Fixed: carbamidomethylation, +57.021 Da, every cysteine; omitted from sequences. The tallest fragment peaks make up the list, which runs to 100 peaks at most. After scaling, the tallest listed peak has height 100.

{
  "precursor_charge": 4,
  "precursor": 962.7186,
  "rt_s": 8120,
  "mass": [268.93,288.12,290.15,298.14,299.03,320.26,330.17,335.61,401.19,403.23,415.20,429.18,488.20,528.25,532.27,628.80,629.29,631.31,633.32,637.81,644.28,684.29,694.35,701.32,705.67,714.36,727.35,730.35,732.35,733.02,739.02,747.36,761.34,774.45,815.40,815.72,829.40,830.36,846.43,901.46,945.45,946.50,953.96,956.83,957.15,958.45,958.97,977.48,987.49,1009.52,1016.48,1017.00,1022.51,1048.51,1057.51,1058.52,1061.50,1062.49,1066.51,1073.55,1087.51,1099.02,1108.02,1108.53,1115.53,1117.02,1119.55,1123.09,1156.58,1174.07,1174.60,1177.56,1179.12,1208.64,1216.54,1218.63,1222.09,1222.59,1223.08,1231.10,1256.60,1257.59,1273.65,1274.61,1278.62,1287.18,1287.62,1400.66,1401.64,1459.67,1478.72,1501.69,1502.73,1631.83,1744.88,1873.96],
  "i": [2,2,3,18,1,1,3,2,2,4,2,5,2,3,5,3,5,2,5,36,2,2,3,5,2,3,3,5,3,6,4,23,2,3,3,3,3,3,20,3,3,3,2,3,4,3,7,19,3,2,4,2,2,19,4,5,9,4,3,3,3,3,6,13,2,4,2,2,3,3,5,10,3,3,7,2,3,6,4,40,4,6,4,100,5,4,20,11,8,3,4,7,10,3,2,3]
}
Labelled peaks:
288.12 → b3
290.15 → y2
298.14 → PEA internal
330.17 → TID internal
403.23 → y3
415.20 → y7-NH3 2+
429.18 → PEAM internal
488.20 → b5
528.25 → PEAMV internal
532.27 → y4
628.80 → y11-H2O 2+
629.29 → y11-NH3 2+
633.32 → y5
637.81 → y11 2+
644.28 → b12 2+
684.29 → b7-NH3
694.35 → y12 2+
701.32 → b7
730.35 → y6-NH3
747.36 → y6
815.40 → b15 2+
829.40 → y7-NH3
830.36 → b8
846.43 → y7
958.45 → b9
958.97 → b18 2+
977.48 → y8
1048.51 → y9
1057.51 → b20-H2O 2+
1066.51 → b20 2+
1087.51 → b10
1108.02 → b21-H2O 2+
1108.53 → b21-NH3 2+
1117.02 → b21 2+
1174.07 → y21 2+
1177.56 → y10
1216.54 → b11
1222.09 → b23-H2O 2+
1222.59 → b23-NH3 2+
1231.10 → b23 2+
1256.60 → y11-H2O
1257.59 → y11-NH3
1274.61 → y11
1278.62 → b24-H2O 2+
1287.62 → b24 2+
1400.66 → b13
1501.69 → b14
1502.73 → y13
Putative peptide: ATDAENVEKEEAITKATDNTTIDIPEAMVNTELDR, almost certain
Mods: none | Molecular formula: C159H263N43O65S | Intensity explained: 76% | Bonds covered: 26 of 34 | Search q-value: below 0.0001 | Source protein: Trigger factor (tig, P66934) | Location: 281-315 | Observed mass: 3846.845 Da | Stretches of unproven order: A1-D3, A4-E5, N6-V7, A16-D18, N19-T20, D34-R35

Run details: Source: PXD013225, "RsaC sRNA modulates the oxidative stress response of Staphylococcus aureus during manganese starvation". The material is from Staphylococcus aureus. Recorded for this sample: material: cytoplasmic proteins; method: label-free nanoLC-MS/MS. Proteins were subjected to digestion with trypsin.